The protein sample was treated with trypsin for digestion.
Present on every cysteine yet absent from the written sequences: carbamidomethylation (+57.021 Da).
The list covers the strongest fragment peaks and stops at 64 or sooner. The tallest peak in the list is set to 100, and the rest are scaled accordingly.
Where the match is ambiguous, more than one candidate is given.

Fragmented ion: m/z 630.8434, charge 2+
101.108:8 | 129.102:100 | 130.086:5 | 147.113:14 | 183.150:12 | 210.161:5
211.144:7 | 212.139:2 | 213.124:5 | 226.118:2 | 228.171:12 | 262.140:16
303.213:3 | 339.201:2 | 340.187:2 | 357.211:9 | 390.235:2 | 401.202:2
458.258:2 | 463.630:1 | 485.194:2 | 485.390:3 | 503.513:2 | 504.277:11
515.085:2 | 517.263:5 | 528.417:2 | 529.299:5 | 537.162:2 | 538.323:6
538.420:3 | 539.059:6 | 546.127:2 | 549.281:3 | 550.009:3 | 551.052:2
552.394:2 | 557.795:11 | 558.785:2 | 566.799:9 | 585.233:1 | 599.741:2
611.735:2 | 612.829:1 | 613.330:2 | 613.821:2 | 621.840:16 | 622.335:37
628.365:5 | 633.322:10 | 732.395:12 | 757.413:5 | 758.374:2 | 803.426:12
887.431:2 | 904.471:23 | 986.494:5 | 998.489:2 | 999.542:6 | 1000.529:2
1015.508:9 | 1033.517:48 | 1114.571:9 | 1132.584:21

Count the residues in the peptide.
11 residues in total.

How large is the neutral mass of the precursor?
The m/z less the proton mass (1.00728), all multiplied by 2, is 1259.672 Da.

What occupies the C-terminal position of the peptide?
Lysine, symbol K.

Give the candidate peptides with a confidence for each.
* KVETAVENKDK (0.99)

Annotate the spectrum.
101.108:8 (a1) | 129.102:100 (y1-H2O) | 130.086:5 (y1-NH3) | 147.113:14 (y1) | 183.150:12 (none) | 210.161:5 (b2-H2O)
211.144:7 (b2-NH3) | 212.139:2 (none) | 213.124:5 (none) | 226.118:2 (none) | 228.171:12 (b2) | 262.140:16 (y2)
303.213:3 (none) | 339.201:2 (b3-H2O) | 340.187:2 (b3-NH3) | 357.211:9 (b3) | 390.235:2 (y3) | 401.202:2 (internal-VETA)
458.258:2 (b4) | 463.630:1 (none) | 485.194:2 (none) | 485.390:3 (none) | 503.513:2 (none) | 504.277:11 (y4)
515.085:2 (none) | 517.263:5 (y9²⁺) | 528.417:2 (none) | 529.299:5 (b5) | 537.162:2 (none) | 538.323:6 (none)
538.420:3 (none) | 539.059:6 (none) | 546.127:2 (none) | 549.281:3 (b10-NH3²⁺) | 550.009:3 (none) | 551.052:2 (none)
552.394:2 (none) | 557.795:11 (b10²⁺) | 558.785:2 (none) | 566.799:9 (y10²⁺) | 585.233:1 (none) | 599.741:2 (none)
611.735:2 (none) | 612.829:1 (none) | 613.330:2 (none) | 613.821:2 (none) | 621.840:16 (precursor-H2O²⁺) | 622.335:37 (precursor-NH3²⁺)
628.365:5 (b6) | 633.322:10 (y5) | 732.395:12 (y6) | 757.413:5 (b7) | 758.374:2 (none) | 803.426:12 (y7)
887.431:2 (none) | 904.471:23 (y8) | 986.494:5 (none) | 998.489:2 (none) | 999.542:6 (b9) | 1000.529:2 (none)
1015.508:9 (y9-H2O) | 1033.517:48 (y9) | 1114.571:9 (b10) | 1132.584:21 (y10)

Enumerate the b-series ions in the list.
b2, b3, b4, b5, b6, b7, b9 and b10.

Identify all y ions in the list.
y1, y2, y3, y4, y5, y6, y7, y8, y9 and y10.

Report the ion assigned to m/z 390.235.
At m/z 390.235: y3, corresponding to the last 3 residues (KDK), charge 1+.

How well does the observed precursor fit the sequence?
+0.1 ppm, based on a calculated m/z of 630.8433.